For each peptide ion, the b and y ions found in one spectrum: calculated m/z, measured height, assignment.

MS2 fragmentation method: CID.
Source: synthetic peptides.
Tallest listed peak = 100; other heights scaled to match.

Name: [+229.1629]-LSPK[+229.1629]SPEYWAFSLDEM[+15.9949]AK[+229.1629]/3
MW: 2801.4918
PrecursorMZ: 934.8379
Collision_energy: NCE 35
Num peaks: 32
343.254 33 b1
376.276 27 y1
430.286 7 b2
447.313 13 y2
486.318 7 b5++
593.305 7 y8++
594.348 13 y3
599.366 27 b7++
680.897 20 b8++
723.391 27 y4
773.937 33 b9++
803.395 13 y11++
809.456 100 b10++
838.418 27 y5
867.916 7 y12++
882.990 87 b11++
884.597 47 b4
916.442 53 y13++
926.506 60 b12++
951.502 7 y6
971.629 7 b5
983.048 13 b13++
1038.534 27 y7
1040.561 80 b14++
1105.083 20 b15++
1178.600 20 b16++
1185.602 20 y8
1187.114 33 y16++
1214.119 7 b17++
1230.630 13 y17++
1256.639 13 y9
1442.719 7 y10

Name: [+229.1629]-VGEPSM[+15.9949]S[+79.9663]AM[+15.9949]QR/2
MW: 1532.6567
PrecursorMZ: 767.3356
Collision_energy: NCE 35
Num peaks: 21
303.178 5 y2
329.239 14 b1
386.260 13 b2
450.213 5 y3
510.188 1 y8++
515.303 100 b3
521.250 37 y4
574.709 4 y9++
603.220 6 y10++
612.355 5 b4
688.248 53 y5
699.387 13 b5
835.284 2 y6
846.423 8 b6
922.316 10 y7
1013.421 2 b7
1019.369 50 y8
1084.458 2 b8
1205.433 10 y10
1231.494 8 b9
1359.552 11 b10

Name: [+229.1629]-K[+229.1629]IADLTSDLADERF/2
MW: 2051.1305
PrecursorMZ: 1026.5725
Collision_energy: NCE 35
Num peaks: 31
322.187 7 y2
433.206 2 y7++
451.230 52 y3
566.257 2 y4
587.428 22 b1
637.294 4 y5
651.887 12 b8++
700.512 10 b2
708.429 5 b9++
733.362 2 y13++
743.948 4 b10++
750.378 58 y6
771.549 10 b3
801.461 12 b11++
865.405 3 y7
865.982 4 b12++
886.576 100 b4
944.033 29 b13++
999.660 8 b5
1053.485 4 y9
1100.708 4 b6
1166.569 64 y10
1187.740 3 b7
1281.596 6 y11
1302.767 70 b8
1352.633 9 y12
1415.851 5 b9
1465.717 10 y13
1486.888 5 b10
1601.915 62 b11
1730.958 5 b12

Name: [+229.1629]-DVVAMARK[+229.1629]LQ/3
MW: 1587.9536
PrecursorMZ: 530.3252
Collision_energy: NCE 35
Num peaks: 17
260.160 8 y2
345.197 50 b1
387.263 4 y4++
422.782 8 y5++
444.266 85 b2
486.779 23 b7++
488.302 77 y6++
543.334 38 b3
573.355 35 y8++
614.371 100 b4
617.418 35 y3
622.889 81 y9++
665.407 4 b8++
721.950 12 b9++
745.412 35 b5
816.449 12 b6
972.550 4 b7

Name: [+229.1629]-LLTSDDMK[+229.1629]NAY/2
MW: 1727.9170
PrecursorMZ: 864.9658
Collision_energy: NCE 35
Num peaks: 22
343.254 26 b1
428.233 4 y5++
456.338 23 b2
543.260 2 y7++
557.386 13 b3
586.776 2 y8++
644.418 6 b4
681.889 30 b8++
693.842 2 y10++
724.419 20 y4
738.910 74 b9++
759.445 60 b5
774.429 100 b10++
855.460 77 y5
874.472 55 b6
970.487 49 y6
1005.512 8 b7
1085.513 10 y7
1172.546 24 y8
1273.593 38 y9
1362.770 1 b8
1386.677 29 y10

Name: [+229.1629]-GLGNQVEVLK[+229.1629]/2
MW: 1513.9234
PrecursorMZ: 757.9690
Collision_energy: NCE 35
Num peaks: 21
287.192 14 b1
376.276 100 y1
400.276 40 b2
457.297 23 b3
472.803 17 y6++
489.360 66 y2
529.824 11 y7++
571.340 38 b4
588.428 75 y3
614.877 11 y9++
699.399 92 b5
717.471 85 y4
798.467 58 b6
816.539 54 y5
927.510 84 b7
944.598 16 y6
1026.578 88 b8
1058.641 32 y7
1115.662 47 y8
1139.662 79 b9
1228.746 9 y9

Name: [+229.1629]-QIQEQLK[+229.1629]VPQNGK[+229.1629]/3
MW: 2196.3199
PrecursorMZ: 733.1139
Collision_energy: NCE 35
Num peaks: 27
358.229 10 b1
376.276 12 y1
386.729 5 y5++
433.297 6 y2
471.313 6 b2
547.340 10 y3
599.371 8 b3
614.893 16 y7++
663.911 88 b7++
671.435 10 y8++
675.399 10 y4
713.445 99 b8++
728.414 1 b4
761.971 2 b9++
772.451 100 y5
799.985 8 y10++
826.001 6 b10++
856.473 6 b5
864.014 12 y11++
871.520 15 y6
883.022 8 b11++
911.533 5 b12++
920.556 24 y12++
969.557 6 b6
1228.778 1 y7
1326.815 2 b7
1425.883 8 b8

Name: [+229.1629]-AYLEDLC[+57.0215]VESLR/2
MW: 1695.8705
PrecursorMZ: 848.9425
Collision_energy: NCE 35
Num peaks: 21
288.203 1 y2
301.207 16 b1
375.235 14 y3
464.271 24 b2
504.278 3 y4
577.355 16 b3
603.346 5 y5
706.397 24 b4
763.377 9 y6
821.424 100 b5
876.461 92 y7
934.508 18 b6
991.488 24 y8
1094.539 17 b7
1120.530 21 y9
1193.607 11 b8
1233.614 20 y10
1322.650 16 b9
1396.678 21 y11
1409.682 5 b10
1522.766 4 b11

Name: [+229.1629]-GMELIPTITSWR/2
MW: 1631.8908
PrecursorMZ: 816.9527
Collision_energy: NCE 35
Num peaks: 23
287.192 6 b1
361.198 2 y2
418.232 10 b2
430.735 2 y7++
448.230 2 y3
547.275 48 b3
549.278 7 y4
660.359 73 b4
662.362 4 y5
673.860 1 y11++
763.410 4 y6
773.443 100 b5
860.462 96 y7
870.496 2 b6
971.543 7 b7
973.547 23 y8
1084.627 5 b8
1086.631 30 y9
1185.675 4 b9
1215.673 13 y10
1272.707 3 b10
1346.714 5 y11
1458.786 4 b11

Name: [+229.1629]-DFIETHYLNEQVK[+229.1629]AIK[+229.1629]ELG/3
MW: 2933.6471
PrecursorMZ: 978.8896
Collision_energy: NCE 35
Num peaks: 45
338.216 4 y4++
345.197 52 b1
430.276 12 y6++
486.753 8 b6++
492.266 33 b2
568.285 25 b7++
605.350 42 b3
608.905 19 y7++
624.827 17 b8++
658.439 25 y8++
675.424 56 y4
681.848 19 b9++
722.469 29 y9++
734.392 77 b4
746.370 27 b10++
786.990 33 y10++
788.508 100 y5
810.399 38 b11++
835.440 98 b5
844.011 60 y11++
859.545 81 y6
900.553 96 y12++
982.085 10 y13++
1038.562 65 b13++
1050.615 60 y14++
1074.080 38 b14++
1101.138 40 y15++
1130.623 54 b15++
1135.562 27 b7
1165.660 50 y16++
1216.803 58 y7
1222.202 38 y17++
1248.646 23 b8
1295.736 67 y18++
1315.871 29 y8
1362.689 12 b9
1373.773 17 b17++
1443.930 25 y9
1491.732 17 b10
1572.973 6 y10
1619.790 8 b11
1687.015 8 y11
1718.859 6 b12
1800.099 33 y12
1963.163 4 y13

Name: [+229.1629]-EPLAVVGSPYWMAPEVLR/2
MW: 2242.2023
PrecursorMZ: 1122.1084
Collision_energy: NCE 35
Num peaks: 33
359.213 35 b1
387.271 6 y3
456.266 9 b2
569.350 30 b3
613.367 27 y5
640.387 63 b4
684.404 21 y6
739.455 72 b5
802.419 1 y14++
815.444 17 y7
837.937 4 y15++
838.524 48 b6
894.479 2 y16++
895.545 22 b7
943.006 6 y17++
982.577 34 b8
1001.524 14 y8
1079.630 6 b9
1164.587 4 y9
1242.693 9 b10
1261.640 73 y10
1348.672 26 y11
1405.693 100 y12
1428.772 8 b11
1504.762 83 y13
1559.813 11 b12
1603.830 37 y14
1630.850 16 b13
1674.867 17 y15
1787.951 2 y16
1856.945 2 b15
1885.004 64 y17
1956.014 1 b16